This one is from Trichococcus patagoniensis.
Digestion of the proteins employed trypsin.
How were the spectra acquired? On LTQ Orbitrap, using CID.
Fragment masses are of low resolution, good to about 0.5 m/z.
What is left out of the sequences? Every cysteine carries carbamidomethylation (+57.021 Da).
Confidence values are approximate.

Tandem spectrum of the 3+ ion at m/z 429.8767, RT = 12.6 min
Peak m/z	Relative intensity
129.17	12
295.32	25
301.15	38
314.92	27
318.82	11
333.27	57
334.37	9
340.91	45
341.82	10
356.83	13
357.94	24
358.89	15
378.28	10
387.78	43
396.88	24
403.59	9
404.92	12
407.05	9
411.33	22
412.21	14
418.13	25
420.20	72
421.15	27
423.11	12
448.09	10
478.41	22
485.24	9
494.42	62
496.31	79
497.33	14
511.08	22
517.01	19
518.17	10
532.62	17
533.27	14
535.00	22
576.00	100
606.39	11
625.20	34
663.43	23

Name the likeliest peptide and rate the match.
{"HYFSKEYGTR": "99%"}

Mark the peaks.
576.00: y9++; 496.31: y4; 420.20: a3; 494.42: y8++; 333.27: y3; 387.78: b6-H2O++; 301.15: b2; 625.20: y5; 396.88: b6++; 663.43: b5; 478.41: b7++; 497.33: y4 iso1; 448.09: b3

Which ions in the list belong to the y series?
y3, y4, y5, y8 and y9.

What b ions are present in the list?
b2, b3, b5, b6 and b7.